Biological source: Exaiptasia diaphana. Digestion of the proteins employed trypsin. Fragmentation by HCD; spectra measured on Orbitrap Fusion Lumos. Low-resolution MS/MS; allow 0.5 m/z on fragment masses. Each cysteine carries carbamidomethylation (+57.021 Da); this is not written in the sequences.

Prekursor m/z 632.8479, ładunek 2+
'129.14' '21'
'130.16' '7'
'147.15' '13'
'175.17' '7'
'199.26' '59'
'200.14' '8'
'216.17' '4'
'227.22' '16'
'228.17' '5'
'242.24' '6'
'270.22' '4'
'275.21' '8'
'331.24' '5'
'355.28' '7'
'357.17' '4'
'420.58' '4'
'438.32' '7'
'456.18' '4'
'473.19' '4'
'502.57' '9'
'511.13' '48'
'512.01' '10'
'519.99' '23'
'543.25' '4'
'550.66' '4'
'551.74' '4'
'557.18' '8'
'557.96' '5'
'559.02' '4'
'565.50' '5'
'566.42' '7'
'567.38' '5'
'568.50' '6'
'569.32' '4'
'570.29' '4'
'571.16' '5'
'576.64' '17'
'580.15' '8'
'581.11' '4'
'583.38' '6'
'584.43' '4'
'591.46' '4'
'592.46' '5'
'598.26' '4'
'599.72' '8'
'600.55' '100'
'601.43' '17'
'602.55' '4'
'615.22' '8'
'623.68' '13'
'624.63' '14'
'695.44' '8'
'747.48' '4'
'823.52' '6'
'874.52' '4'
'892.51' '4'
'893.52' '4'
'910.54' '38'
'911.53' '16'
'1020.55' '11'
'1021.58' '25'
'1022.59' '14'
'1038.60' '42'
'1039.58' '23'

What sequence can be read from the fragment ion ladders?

Precursor m/z 632.8479 at 2+ works out to 1263.681 Da neutral mass.

Reading from the C-terminal end, the y series starts at water plus a proton (19.018):
y1 147.15: +128.13 = K/Q
y2 275.21: +128.06 = K/Q
y3 438.32: +163.11 = Y
y4 566.42: +128.10 = K/Q
y5 695.44: +129.02 = E
y6 823.52: +128.08 = K/Q
y7 910.54: +87.02 = S
y8 1038.60: +128.06 = K/Q
Delta (MH+ - last y): 226.09 = possibly E + P, or L/I + L/I

The b ladder begins at 1.007 (a proton) and is read from the N-terminus:
b2 227.22: +226.21 = possibly E + P, or L/I + L/I
b3 355.28: +128.06 = K/Q

The steps fix <gap 226.21>(K/Q)S(K/Q)E(K/Q)Y(K/Q)(K/Q), where a mass stands for residues that they leave open.

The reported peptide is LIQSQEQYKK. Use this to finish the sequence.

- LI: calculated 226.168, observed 226.21
The whole peptide comes to 1263.682 Da, against 1263.681 measured.

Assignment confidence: confident
Annotated peaks:
m/z 129.14: y_1-H2O+
m/z 147.15: y_1+
m/z 199.26: a_2+
m/z 227.22: b_2+
m/z 275.21: y_2+
m/z 355.28: b_3+
m/z 438.32: y_3+
m/z 519.99: y_8++
m/z 566.42: y_4+
m/z 576.64: y_9++
m/z 623.68: precursor-H2O++
m/z 695.44: y_5+
m/z 823.52: y_6+
m/z 892.51: y_7-H2O+
m/z 910.54: y_7+
m/z 911.53: y_7+ iso1
m/z 1020.55: y_8-H2O+
m/z 1021.58: y_8-NH3+
m/z 1022.59: y_8-NH3+ iso1
m/z 1038.60: y_8+
m/z 1039.58: y_8+ iso1